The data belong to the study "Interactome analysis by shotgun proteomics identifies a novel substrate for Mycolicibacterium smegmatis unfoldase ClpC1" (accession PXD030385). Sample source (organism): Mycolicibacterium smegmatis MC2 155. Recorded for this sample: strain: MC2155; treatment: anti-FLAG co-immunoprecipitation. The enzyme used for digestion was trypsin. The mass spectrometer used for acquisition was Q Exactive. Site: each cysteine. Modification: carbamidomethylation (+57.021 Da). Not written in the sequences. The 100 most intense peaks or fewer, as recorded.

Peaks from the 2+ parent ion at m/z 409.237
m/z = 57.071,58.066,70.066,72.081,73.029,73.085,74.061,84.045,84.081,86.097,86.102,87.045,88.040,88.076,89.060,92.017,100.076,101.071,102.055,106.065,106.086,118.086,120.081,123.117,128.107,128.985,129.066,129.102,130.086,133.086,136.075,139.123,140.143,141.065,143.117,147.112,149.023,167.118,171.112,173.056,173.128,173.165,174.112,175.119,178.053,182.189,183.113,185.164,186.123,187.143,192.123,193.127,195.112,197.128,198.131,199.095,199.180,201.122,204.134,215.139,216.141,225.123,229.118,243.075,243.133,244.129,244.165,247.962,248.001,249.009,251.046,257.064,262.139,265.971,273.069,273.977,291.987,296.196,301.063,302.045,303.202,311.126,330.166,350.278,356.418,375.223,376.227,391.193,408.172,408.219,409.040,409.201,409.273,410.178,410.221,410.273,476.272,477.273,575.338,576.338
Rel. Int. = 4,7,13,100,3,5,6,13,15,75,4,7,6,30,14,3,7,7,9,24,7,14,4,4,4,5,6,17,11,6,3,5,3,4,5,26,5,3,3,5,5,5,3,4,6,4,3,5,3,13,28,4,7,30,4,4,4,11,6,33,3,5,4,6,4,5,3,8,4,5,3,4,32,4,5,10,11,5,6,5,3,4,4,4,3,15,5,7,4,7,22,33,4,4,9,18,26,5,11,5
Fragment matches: y1 at 147.112 | y2 at 262.139 | y3 at 375.223 | y4 at 476.272 | y5 at 575.338 | b2 at 243.133 | y1-H2O at 129.102 | y1-NH3 at 130.086 | y2-H2O at 244.129 | b2-H2O at 225.123 | a1 at 102.055 | a2 at 215.139 | TLD internal at 330.166 | immonium V at 72.081 | immonium T at 74.061 | immonium E-H2O at 84.045 | immonium K-NH3 at 84.081 | immonium L/I at 86.097 | immonium D at 88.040 | immonium V 13C at 73.085 | a2 13C at 216.141 | y3 13C at 376.227 | y4 13C at 477.273 | y5 13C at 576.338
Sequences that fit:
#1 ELVTLDK (confidence 95%)
Mods: none | Formula: C36H64N8O13 | Calculated monoisotopic mass: 816.4593 Da | Explained intensity: 44% | Backbone bonds with an ion: 5 of 6 | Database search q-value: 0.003 | Protein match: Tetratricopeptide TPR_4 (MSMEI_3665, I7G3J3) | Taxon: Mycolicibacterium smegmatis | Measured neutral mass: 816.459 Da